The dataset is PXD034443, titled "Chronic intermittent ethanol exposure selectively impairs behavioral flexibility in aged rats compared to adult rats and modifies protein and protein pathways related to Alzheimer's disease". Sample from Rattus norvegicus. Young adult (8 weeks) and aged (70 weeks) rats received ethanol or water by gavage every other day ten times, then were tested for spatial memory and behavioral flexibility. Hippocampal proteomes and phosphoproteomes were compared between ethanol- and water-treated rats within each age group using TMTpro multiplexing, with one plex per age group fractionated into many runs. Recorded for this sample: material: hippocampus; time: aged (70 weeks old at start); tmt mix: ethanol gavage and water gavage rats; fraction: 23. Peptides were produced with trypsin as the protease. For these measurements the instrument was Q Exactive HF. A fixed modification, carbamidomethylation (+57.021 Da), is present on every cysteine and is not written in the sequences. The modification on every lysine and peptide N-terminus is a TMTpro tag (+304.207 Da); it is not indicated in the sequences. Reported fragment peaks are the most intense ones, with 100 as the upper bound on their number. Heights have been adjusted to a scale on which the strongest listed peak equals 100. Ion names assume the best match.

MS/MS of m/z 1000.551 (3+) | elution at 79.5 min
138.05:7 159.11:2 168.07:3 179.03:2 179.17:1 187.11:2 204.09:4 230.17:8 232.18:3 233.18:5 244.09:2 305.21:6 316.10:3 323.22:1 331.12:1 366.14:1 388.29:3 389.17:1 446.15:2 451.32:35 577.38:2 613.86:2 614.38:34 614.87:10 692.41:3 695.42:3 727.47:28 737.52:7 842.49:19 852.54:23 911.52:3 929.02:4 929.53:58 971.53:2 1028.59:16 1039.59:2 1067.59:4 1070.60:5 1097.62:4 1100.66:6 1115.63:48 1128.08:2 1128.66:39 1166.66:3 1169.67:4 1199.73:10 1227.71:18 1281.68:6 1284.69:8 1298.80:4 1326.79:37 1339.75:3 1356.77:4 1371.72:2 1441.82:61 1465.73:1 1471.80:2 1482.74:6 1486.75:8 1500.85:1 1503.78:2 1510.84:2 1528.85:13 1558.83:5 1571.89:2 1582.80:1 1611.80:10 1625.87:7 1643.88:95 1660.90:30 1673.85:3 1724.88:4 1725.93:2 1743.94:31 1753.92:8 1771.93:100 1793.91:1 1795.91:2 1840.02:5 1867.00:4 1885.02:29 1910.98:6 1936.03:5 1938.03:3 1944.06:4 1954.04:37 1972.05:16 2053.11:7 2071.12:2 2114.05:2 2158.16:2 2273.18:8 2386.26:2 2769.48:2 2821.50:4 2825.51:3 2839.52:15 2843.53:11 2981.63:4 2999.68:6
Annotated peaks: 451.32 y(1) +K, 614.38 y(2) +Y, 727.47 y(3) +L, 842.49 y(4) +D, 929.53 y(5) +S, 1028.59 y(6) +V, 1115.63 y(7) +S, 1356.77 y(9) +QI, 1471.80 y(10) +D, 1558.83 y(11) +S, 1673.85 y(12) +D, 737.52 b(1) +K, 852.54 b(2) +D, 1128.66 b(4) +FE, 1227.71 b(5) +V, 1326.79 b(6) +V, 1441.82 b(7) +D, 1528.85 b(8) +S, 1643.88 b(9) +D, 1771.93 b(10) +Q, 1885.02 b(11) +I, 1972.05 b(12) +S, 2071.12 b(13) +V, 2158.16 b(14) +S, 2273.18 b(15) +D, 2386.26 b(16) +L, 911.52 y(5)-H2O, 1097.62 y(7)-H2O, 1339.75 y(9)-NH3, 1510.84 b(8)-H2O, 1625.87 b(9)-H2O, 1753.92 b(10)-H2O, 1867.00 b(11)-H2O, 1954.04 b(12)-H2O, 2053.11 b(13)-H2O, 1128.08 b(15)-H2O^2, 1100.66 a(4), 1199.73 a(5), 1298.80 a(6), 1500.85 a(8), 1743.94 a(10), 1944.06 a(12), 159.11 int. SV-CO, 187.11 int. SV, 244.09 int. DQ, 331.12 int. SDQ, 389.17 int. SVSD, 446.15 int. DSDQ, 305.21 cleaved tag
Possible peptides:
1) KDFEVVDSDQISVSDLYK - 0.99
Chemical formula: C116[13C]21H218N24[15N]6O43
Theoretical neutral mass: 2998.6321 Da
Cleavages seen: 16 of 17
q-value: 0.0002
Neutral mass: 2998.631 Da
Order taken from the database: F3-E4